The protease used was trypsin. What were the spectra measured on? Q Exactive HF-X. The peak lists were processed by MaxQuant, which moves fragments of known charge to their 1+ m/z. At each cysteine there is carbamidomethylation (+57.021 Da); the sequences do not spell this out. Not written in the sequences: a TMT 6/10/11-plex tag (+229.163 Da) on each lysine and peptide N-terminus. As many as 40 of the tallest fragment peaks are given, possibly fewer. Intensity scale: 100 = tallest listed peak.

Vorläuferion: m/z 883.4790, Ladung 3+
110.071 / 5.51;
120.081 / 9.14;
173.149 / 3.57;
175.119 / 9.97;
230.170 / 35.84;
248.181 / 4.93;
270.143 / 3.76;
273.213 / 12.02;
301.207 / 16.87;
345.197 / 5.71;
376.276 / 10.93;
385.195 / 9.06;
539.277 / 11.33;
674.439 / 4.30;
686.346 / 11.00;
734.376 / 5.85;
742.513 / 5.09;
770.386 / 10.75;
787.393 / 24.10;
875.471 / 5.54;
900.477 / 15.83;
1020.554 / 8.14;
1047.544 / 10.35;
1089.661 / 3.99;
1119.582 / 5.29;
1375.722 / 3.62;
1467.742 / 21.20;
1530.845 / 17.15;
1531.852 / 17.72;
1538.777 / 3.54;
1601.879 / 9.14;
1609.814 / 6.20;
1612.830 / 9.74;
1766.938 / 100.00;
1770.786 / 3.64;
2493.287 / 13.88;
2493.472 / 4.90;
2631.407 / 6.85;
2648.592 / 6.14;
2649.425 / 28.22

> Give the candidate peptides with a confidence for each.
* DGHFTLFAPTNEAFEKLPR, probability 99%

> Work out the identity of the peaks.
110.071 -> immonium H | 120.081 -> immonium F | 175.119 -> y1 | 230.170 -> intact tag | 270.143 -> b3^2 | 345.197 -> b1 | 385.195 -> b5-H2O^2 | 539.277 -> b3 | 686.346 -> b4 | 742.513 -> y4 | 787.393 -> b5 | 900.477 -> b6 | 1047.544 -> b7 | 1089.661 -> y7 | 1530.845 -> y11 | 1531.852 -> y11 isotope | 1601.879 -> y12

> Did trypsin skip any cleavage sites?
The sequence shows 1: after K16.